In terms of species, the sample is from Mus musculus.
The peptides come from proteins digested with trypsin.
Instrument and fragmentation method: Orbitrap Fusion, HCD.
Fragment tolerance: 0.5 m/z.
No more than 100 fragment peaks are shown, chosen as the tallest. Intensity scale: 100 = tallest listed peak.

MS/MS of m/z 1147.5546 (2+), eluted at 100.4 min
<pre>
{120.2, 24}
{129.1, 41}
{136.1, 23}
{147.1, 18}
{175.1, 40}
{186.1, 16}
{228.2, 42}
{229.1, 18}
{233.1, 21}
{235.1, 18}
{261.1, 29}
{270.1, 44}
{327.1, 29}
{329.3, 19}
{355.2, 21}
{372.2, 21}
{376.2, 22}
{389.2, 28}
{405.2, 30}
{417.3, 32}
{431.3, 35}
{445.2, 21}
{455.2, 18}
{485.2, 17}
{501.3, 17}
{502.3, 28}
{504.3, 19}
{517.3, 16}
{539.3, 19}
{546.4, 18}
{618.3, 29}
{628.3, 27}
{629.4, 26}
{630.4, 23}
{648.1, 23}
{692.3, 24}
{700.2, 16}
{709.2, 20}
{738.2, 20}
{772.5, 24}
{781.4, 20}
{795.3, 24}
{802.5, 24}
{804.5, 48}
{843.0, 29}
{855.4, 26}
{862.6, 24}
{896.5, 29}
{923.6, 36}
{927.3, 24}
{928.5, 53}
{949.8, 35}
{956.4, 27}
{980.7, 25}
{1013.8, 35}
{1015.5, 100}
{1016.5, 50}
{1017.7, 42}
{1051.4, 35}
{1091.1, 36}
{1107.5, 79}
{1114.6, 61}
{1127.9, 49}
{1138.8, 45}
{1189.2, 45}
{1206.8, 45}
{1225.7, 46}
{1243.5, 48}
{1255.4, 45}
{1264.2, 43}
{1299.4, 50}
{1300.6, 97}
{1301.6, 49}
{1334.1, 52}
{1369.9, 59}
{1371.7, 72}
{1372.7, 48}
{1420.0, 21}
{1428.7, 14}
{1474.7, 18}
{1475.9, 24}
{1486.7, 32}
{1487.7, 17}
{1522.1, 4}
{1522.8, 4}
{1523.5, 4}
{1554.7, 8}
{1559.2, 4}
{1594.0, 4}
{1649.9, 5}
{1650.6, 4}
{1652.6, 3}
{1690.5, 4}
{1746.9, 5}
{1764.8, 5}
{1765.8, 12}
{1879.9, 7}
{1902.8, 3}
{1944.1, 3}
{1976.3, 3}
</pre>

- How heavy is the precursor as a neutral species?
  The expression (m/z − 1.00728) × 2 evaluates to 2293.095 Da.

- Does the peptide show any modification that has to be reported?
  No, none.

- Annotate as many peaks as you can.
  y1	175.1
y3	405.2
y4	504.3
y5	618.3
y6	781.4
y7	928.5
y8	1015.5
y9	1114.6
y10	1243.5
y11	1300.6
y12	1371.7
y13	1486.7
y14	1649.9
y15	1764.8
b3	270.1
b4	417.3
b8	923.6
b10	1051.4
y15-H2O	1746.9
b6-NH3	628.3
a2	129.1
a4	389.2
a5	502.3
prec-H2O²⁺	1138.8
imm(F)	120.2
imm(Y)	136.1
y8 isotope	1016.5
y11 isotope	1301.6
y12 isotope	1372.7
y13 isotope	1487.7

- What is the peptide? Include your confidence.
  VGIFLDYDAGEVSFYNVTER (confident, 99%)

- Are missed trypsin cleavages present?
  There are none.